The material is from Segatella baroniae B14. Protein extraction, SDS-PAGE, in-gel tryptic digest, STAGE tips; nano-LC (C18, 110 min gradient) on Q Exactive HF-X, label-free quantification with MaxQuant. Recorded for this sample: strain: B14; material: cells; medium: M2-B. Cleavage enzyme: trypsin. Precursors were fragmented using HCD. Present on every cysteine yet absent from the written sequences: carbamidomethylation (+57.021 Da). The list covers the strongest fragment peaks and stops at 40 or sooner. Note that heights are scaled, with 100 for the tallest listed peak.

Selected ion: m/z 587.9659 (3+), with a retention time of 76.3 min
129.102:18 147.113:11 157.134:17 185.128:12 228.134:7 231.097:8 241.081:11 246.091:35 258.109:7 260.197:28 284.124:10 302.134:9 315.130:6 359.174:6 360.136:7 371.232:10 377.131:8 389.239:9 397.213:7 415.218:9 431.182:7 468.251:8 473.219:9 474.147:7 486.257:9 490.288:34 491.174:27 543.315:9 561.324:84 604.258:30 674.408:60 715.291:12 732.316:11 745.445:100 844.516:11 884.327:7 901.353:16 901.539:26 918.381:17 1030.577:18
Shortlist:
  MNMNLQEGVALATELK, 99%
Precursor mass error: -2.4 ppm
Explained intensity: 93%
Cleavages seen: 14 of 15
Organism: Segatella baroniae
Ions assigned: y7 = 745.445 | y5 = 561.324 | y6 = 674.408 | b2 = 246.091 | y4 = 490.288 | b5 = 604.258 | y2 = 260.197 | b4 = 491.174 | y9 = 901.539 | y1-H2O = 129.102 | y10 = 1030.577 | internal-AL-CO = 157.134 | b8 = 918.381 | b8-NH3 = 901.353 | b6-NH3 = 715.291 | internal-AL = 185.128 | b6 = 732.316 | y8 = 844.516 | y1 = 147.113 | y3-H2O = 371.232 | internal-ATE-H2O = 284.124 | y5-H2O = 543.315 | internal-NMNL = 473.219 | internal-LATE = 415.218 | internal-ATE = 302.134 | y3 = 389.239 | b3 = 377.131 | internal-TE = 231.097 | internal-NMN = 360.136 | b4-NH3 = 474.147 | internal-NL = 228.134 | internal-QE = 258.109 | internal-MNL = 359.174 | internal-QEG = 315.130